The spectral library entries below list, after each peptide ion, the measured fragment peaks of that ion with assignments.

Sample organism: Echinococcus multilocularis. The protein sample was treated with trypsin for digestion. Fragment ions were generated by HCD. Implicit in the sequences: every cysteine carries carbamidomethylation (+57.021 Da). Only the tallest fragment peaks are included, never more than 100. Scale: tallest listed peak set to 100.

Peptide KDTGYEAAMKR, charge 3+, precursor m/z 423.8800
- 102.055 = 52 [immonium E]
- 110.072 = 10
- 115.087 = 5 [internal AA-CO]
- 119.050 = 6
- 129.102 = 70
- 130.051 = 7
- 130.086 = 17
- 136.076 = 100 [immonium Y]
- 143.082 = 4 [internal AA]
- 144.066 = 5
- 147.113 = 28
- 154.849 = 3
- 155.081 = 7
- 159.076 = 3 [internal TG]
- 173.093 = 6 [b3++]
- 173.129 = 7
- 175.119 = 47 [y1]
- 183.074 = 3
- 189.087 = 12 [internal DT-CO]
- 193.097 = 12 [internal GY-CO]
- 199.072 = 7 [internal DT-H2O]
- 215.139 = 5
- 216.217 = 3
- 216.238 = 33
- 217.083 = 9 [internal DT]
- 217.220 = 4
- 217.631 = 4 [y3++]
- 221.091 = 5 [internal GY]
- 223.108 = 13
- 226.119 = 7 [b2-H2O]
- 227.100 = 4 [b2-NH3]
- 244.131 = 11 [b2]
- 246.156 = 4
- 246.181 = 21
- 251.103 = 6
- 253.150 = 13 [y4++]
- 256.092 = 14
- 270.192 = 7
- 286.187 = 6 [y2-NH3]
- 288.667 = 20 [y5++]
- 301.150 = 6
- 302.629 = 6
- 302.669 = 9
- 303.214 = 17 [y2]
- 311.181 = 5
- 328.112 = 4
- 344.183 = 10 [y6-H2O++]
- 390.879 = 4
- 397.204 = 5
- 402.199 = 13 [b4]
- 409.173 = 4
- 417.226 = 5 [y3-NH3]
- 418.203 = 6 [parent-NH3+++]
- 434.254 = 37 [y3]
- 441.257 = 10
- 442.231 = 7
- 448.238 = 11
- 451.178 = 4
- 463.231 = 8 [y8++]
- 488.279 = 5
- 505.291 = 50 [y4]
- 513.752 = 9 [y9++]
- 527.250 = 4
- 536.781 = 5
- 537.273 = 6
- 542.304 = 7
- 548.240 = 5 [b5-NH3]
- 565.264 = 15 [b5]
- 570.302 = 7
- 571.279 = 5 [y10++]
- 571.768 = 5
- 576.330 = 59 [y5]
- 604.302 = 4
- 611.306 = 5
- 647.300 = 4
- 655.306 = 4
- 657.333 = 5
- 677.280 = 5 [b6-NH3]
- 687.359 = 10 [y6-H2O]
- 694.303 = 9 [b6]
- 698.336 = 7
- 705.370 = 27 [y6]
- 727.337 = 5
- 765.347 = 6 [b7]
- 868.440 = 7 [y7]
- 925.451 = 13 [y8]
- 1256.841 = 4
ID confidence: 0.99

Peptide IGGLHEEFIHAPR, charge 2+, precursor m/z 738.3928
- 102.055 = 4 [immonium E]
- 104.053 = 10
- 110.063 = 4
- 110.072 = 100 [immonium H]
- 112.087 = 6 [immonium R-NH3]
- 120.081 = 16 [immonium F]
- 129.102 = 37
- 130.087 = 7
- 136.076 = 22
- 143.118 = 7 [a2]
- 147.113 = 13
- 157.109 = 4 [y1-H2O]
- 159.091 = 4
- 171.113 = 9 [b2]
- 175.119 = 33 [y1]
- 183.149 = 4
- 200.139 = 4 [a3]
- 201.123 = 7
- 212.102 = 4
- 212.140 = 6
- 228.134 = 37 [b3]
- 233.163 = 10 [internal FI-CO]
- 235.144 = 5
- 245.076 = 4
- 249.098 = 4 [internal HE-H2O]
- 251.151 = 6 [internal LH]
- 255.144 = 12 [y2-NH3]
- 258.144 = 5
- 260.107 = 4
- 261.160 = 7 [internal FI]
- 267.109 = 19 [internal HE]
- 272.138 = 4
- 272.171 = 36 [y2]
- 273.134 = 6
- 301.129 = 8
- 302.636 = 10
- 308.170 = 4 [internal GLH]
- 313.223 = 18 [a4]
- 320.173 = 4
- 337.200 = 6
- 341.219 = 5 [b4]
- 343.163 = 5
- 343.208 = 37 [y3]
- 365.193 = 14 [internal GGLH]
- 380.196 = 3 [internal LHE]
- 383.722 = 4
- 396.155 = 4
- 413.215 = 3
- 433.257 = 7
- 450.282 = 22 [a5]
- 460.269 = 4 [b5-H2O]
- 478.278 = 20 [b5]
- 480.268 = 36 [y4]
- 494.238 = 6
- 506.336 = 6
- 549.277 = 9
- 550.272 = 5
- 559.278 = 4 [y9-H2O++]
- 563.276 = 26
- 568.286 = 62 [y9++]
- 572.806 = 6
- 579.326 = 6 [a6]
- 593.351 = 17 [y5]
- 607.317 = 12 [b6]
- 617.365 = 3
- 619.307 = 3
- 624.825 = 4 [y10++]
- 634.391 = 4
- 635.824 = 4
- 644.806 = 10
- 653.340 = 10 [y11++]
- 656.301 = 6
- 681.849 = 27 [y12++]
- 702.405 = 4
- 708.360 = 5
- 712.340 = 9
- 729.370 = 19
- 736.363 = 9 [b7]
- 740.421 = 26 [y6]
- 774.320 = 4
- 825.422 = 17
- 869.464 = 50 [y7]
- 883.426 = 14 [b8]
- 960.486 = 5
- 980.490 = 7 [y8-H2O]
- 981.506 = 6
- 988.486 = 33
- 996.519 = 9 [b9]
- 998.268 = 4
- 998.505 = 77 [y8]
- 1013.609 = 4
- 1020.483 = 4
- 1091.539 = 3
- 1125.556 = 4
- 1133.579 = 6 [b10]
- 1135.563 = 38 [y9]
- 1204.599 = 5
- 1205.588 = 5
- 1446.562 = 4
- 1447.546 = 4
ID confidence: 0.99

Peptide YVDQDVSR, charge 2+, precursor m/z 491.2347
- 70.066 = 1
- 72.081 = 13 [immonium V]
- 79.923 = 2
- 84.045 = 1 [immonium Q-NH3]
- 84.081 = 4
- 86.097 = 2
- 88.040 = 1 [immonium D]
- 104.053 = 1
- 112.086 = 1 [immonium R-NH3]
- 114.230 = 1
- 119.049 = 3
- 120.081 = 3
- 129.102 = 5
- 130.086 = 1
- 133.043 = 1
- 136.076 = 100 [immonium Y]
- 136.085 = 2
- 158.092 = 1 [y1-NH3]
- 175.119 = 9 [y1]
- 187.106 = 1 [internal VS]
- 190.122 = 3
- 209.103 = 1
- 215.816 = 12
- 235.144 = 63 [a2]
- 235.171 = 2
- 244.093 = 3 [internal DQ]
- 245.124 = 3
- 262.150 = 3 [y2]
- 263.138 = 7 [b2]
- 296.274 = 1
- 302.634 = 5
- 338.810 = 1
- 359.117 = 6 [internal DQD]
- 361.218 = 16 [y3]
- 430.190 = 1 [internal QDVS]
- 476.246 = 8 [y4]
- 586.286 = 2
- 587.277 = 5 [y5-NH3]
- 604.303 = 15 [y5]
- 701.308 = 1
- 702.306 = 2 [b6-H2O]
- 719.330 = 44 [y6]
- 818.401 = 6 [y7]
ID confidence: 0.99

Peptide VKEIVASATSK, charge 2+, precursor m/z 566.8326
- 84.045 = 3 [immonium E-H2O]
- 84.081 = 21 [immonium K-NH3]
- 86.097 = 6 [immonium L/I]
- 102.055 = 3 [immonium E]
- 110.072 = 8
- 111.106 = 1
- 129.102 = 100 [y1-H2O]
- 129.111 = 2
- 130.086 = 4 [y1-NH3]
- 136.076 = 2
- 147.113 = 6 [y1]
- 147.279 = 1
- 159.077 = 3
- 169.134 = 9
- 173.129 = 2
- 175.119 = 5
- 183.149 = 3
- 187.071 = 3
- 195.114 = 2
- 197.128 = 2
- 200.140 = 6
- 201.123 = 7
- 211.145 = 2 [b2-NH3]
- 213.124 = 2
- 216.363 = 14
- 228.132 = 2
- 228.170 = 9 [b2]
- 229.118 = 4
- 234.145 = 4 [y2]
- 240.134 = 4
- 242.114 = 1
- 243.134 = 2
- 272.143 = 1
- 286.139 = 7
- 302.641 = 7
- 312.157 = 2
- 335.193 = 5 [y3]
- 339.204 = 2 [b3-H2O]
- 343.133 = 1
- 357.214 = 7 [b3]
- 371.230 = 2 [internal KEI]
- 387.197 = 3
- 399.223 = 4
- 406.229 = 3 [y4]
- 414.177 = 2
- 452.219 = 3
- 470.300 = 2 [b4]
- 493.260 = 6 [y5]
- 508.787 = 2 [y10-NH3++]
- 517.295 = 9 [y10++]
- 545.030 = 1
- 550.270 = 2
- 557.826 = 2 [parent-H2O++]
- 558.787 = 3
- 564.297 = 10 [y6]
- 611.280 = 2
- 645.344 = 2
- 663.368 = 11 [y7]
- 707.317 = 7
- 776.451 = 11 [y8]
- 777.438 = 3
- 806.390 = 2
- 807.414 = 2
- 840.451 = 2
- 849.399 = 4
- 887.480 = 3 [y9-H2O]
- 903.425 = 3
- 904.447 = 2
- 905.490 = 21 [y9]
ID confidence: 0.99